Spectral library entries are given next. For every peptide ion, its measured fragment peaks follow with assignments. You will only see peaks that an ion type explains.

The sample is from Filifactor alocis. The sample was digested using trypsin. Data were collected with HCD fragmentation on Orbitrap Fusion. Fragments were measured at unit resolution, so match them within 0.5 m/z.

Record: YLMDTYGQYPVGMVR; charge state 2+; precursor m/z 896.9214
175.03 100 y1
249.09 814 a2
274.20 143 y2
277.08 654 b2
380.01 92 a3
462.22 211 y4
523.30 317 b4
596.25 94 a5
641.17 96 y6-NH3
658.44 972 y6
659.33 222 y6+i
821.36 823 y7
822.41 277 y7+i
826.20 97 b7-H2O
954.29 97 b8-H2O
1006.41 999 y9
1169.57 461 y10
1270.57 177 y11
1385.39 390 y12
1516.58 282 y13
1517.44 221 y13+i
Est. probability: 99%